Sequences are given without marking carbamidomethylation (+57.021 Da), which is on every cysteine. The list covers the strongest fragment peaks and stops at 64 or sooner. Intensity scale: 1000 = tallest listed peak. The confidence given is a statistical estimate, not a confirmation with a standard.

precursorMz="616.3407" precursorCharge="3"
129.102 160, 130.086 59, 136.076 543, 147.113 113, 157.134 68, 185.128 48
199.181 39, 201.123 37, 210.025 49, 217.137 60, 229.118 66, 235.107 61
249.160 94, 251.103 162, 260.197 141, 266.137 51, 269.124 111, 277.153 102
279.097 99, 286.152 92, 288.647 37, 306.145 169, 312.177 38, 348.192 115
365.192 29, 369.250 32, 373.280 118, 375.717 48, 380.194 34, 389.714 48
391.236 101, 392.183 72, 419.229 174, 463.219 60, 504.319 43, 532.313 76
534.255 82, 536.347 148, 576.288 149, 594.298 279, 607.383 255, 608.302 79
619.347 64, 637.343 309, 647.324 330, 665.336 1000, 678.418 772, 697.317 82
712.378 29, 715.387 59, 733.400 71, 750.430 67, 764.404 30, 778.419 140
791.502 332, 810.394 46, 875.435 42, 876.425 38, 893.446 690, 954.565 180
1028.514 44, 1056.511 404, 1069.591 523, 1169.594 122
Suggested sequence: ERPPNAIDYLAAYLLK 0.99
Modifications: none
Chemical formula: C86H135N21O24
Monoisotopic mass: 1845.9989 Da
Precursor mass error: +0.7 ppm
Share of listed intensity explained: 90%
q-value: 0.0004
Source protein: Protein dpy-30 homolog (NEMVEDRAFT_v1g239717, A7RP67)
Position in protein: 90-105
Protein's organism: Nematostella vectensis
Stretches of unproven order: E1-R2, P3-N5
Ions assigned:
129.102 160 (y1-H2O), 130.086 59 (y1-NH3), 136.076 543 (Y immonium), 147.113 113 (y1), 157.134 68 (int(AI-CO)), 185.128 48 (int(AI))
199.181 39 (unassigned), 201.123 37 (int(ID-CO)), 210.025 49 (unassigned), 217.137 60 (unassigned), 229.118 66 (int(ID)), 235.107 61 (int(AY))
249.160 94 (int(YL-CO)), 251.103 162 (int(DY-CO)), 260.197 141 (y2), 266.137 51 (unassigned), 269.124 111 (b2-NH3), 277.153 102 (int(YL))
279.097 99 (int(DY)), 286.152 92 (b2), 288.647 37 (b5-H2O++), 306.145 169 (int(AAY)), 312.177 38 (unassigned), 348.192 115 (int(YLA))
365.192 29 (b3-H2O), 369.250 32 (unassigned), 373.280 118 (y3), 375.717 48 (unassigned), 380.194 34 (int(PPNA)), 389.714 48 (b7++)
391.236 101 (unassigned), 392.183 72 (int(IDY)), 419.229 174 (int(YLAA)), 463.219 60 (int(AIDY)), 504.319 43 (unassigned), 532.313 76 (unassigned)
534.255 82 (unassigned), 536.347 148 (y4), 576.288 149 (b5-H2O), 594.298 279 (b5), 607.383 255 (y5), 608.302 79 (int(PPNAID))
619.347 64 (unassigned), 637.343 309 (a6), 647.324 330 (b6-H2O), 665.336 1000 (b6), 678.418 772 (y6), 697.317 82 (unassigned)
712.378 29 (unassigned), 715.387 59 (unassigned), 733.400 71 (unassigned), 750.430 67 (a7), 764.404 30 (unassigned), 778.419 140 (b7)
791.502 332 (y7), 810.394 46 (unassigned), 875.435 42 (b8-H2O), 876.425 38 (b8-NH3), 893.446 690 (b8), 954.565 180 (y8)
1028.514 44 (a9), 1056.511 404 (b9), 1069.591 523 (y9), 1169.594 122 (b10)

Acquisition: Source organism: Nematostella vectensis. Enzyme: trypsin. Instrument | Q Exactive. Charge deconvolution was applied to those fragments whose charge was readable.